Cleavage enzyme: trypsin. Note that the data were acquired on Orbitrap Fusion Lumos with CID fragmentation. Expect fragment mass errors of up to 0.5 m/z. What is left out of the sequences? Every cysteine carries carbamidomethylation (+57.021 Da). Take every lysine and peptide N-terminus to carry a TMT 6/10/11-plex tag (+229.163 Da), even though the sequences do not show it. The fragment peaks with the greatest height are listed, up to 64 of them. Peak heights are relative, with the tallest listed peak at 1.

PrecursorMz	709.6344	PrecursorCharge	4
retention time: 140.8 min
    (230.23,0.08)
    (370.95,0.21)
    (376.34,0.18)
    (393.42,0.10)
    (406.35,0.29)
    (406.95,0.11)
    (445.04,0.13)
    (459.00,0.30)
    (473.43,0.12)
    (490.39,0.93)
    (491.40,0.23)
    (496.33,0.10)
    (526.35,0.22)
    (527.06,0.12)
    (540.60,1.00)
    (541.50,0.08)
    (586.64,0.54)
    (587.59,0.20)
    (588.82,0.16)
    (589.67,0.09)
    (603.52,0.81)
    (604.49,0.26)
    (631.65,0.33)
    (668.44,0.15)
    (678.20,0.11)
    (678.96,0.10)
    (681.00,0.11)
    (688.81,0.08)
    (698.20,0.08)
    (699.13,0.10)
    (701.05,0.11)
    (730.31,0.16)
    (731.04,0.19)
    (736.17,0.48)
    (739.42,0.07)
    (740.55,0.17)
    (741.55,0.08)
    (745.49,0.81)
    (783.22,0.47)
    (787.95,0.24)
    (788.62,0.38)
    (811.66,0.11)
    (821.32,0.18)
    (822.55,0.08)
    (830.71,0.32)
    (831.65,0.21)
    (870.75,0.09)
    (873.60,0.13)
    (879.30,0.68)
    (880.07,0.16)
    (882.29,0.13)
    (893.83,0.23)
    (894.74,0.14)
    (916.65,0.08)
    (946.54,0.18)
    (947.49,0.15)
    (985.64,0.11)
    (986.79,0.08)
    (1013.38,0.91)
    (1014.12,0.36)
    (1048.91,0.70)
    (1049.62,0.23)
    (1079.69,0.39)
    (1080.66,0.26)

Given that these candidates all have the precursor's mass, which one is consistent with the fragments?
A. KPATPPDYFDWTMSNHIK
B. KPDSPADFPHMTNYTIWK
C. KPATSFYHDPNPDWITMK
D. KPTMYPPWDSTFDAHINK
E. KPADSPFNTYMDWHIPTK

KPTMYPPWDSTFDAHINK, choice D.

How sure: firm
Fragment annotation: 370.95 y_4^2+, 376.34 y_1, 393.42 b_3^2+, 406.35 y_5^2+, 459.00 b_4^2+, 473.43 y_2-NH3, 490.39 y_2, 491.40 y_2 isotope, 540.60 b_5^2+, 586.64 y_13^3+, 603.52 y_3, 604.49 y_3 isotope, 631.65 y_9^2+, 688.81 y_10^2+, 740.55 y_4, 741.55 y_4 isotope, 745.49 b_15^3+, 783.22 b_16^3+, 787.95 b_9^2+, 811.66 y_5, 830.71 y_12^2+, 879.30 y_13^2+, 882.29 b_11^2+, 916.65 b_4, 1013.38 b_13^2+, 1048.91 b_14^2+, 1079.69 b_5, 1080.66 b_5 isotope